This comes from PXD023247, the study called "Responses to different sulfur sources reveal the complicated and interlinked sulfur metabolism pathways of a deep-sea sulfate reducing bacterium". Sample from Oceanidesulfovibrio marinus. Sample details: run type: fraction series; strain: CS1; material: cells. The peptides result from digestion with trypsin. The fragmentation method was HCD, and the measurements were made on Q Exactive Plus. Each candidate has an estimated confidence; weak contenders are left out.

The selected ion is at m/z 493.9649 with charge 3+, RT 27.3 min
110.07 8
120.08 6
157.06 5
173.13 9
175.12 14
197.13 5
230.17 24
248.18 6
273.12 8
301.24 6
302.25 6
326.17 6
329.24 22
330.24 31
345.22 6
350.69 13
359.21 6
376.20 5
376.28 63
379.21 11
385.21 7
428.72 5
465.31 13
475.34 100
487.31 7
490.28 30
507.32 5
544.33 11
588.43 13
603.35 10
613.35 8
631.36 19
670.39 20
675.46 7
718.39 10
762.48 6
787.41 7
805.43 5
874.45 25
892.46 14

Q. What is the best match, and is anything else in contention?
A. (tmt)-SLGGSSSSIVK(tmt)
Est. probability: 0.99
Other possibilities: none

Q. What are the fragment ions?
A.
376.28	y1
475.34	y2
588.43	y3
675.46	y4
487.31	b3
544.33	b4
631.36	b5
718.39	b6
805.43	b7
892.46	b8
613.35	b5-18
787.41	b7-18
874.45	b8-18
230.17	cleaved tag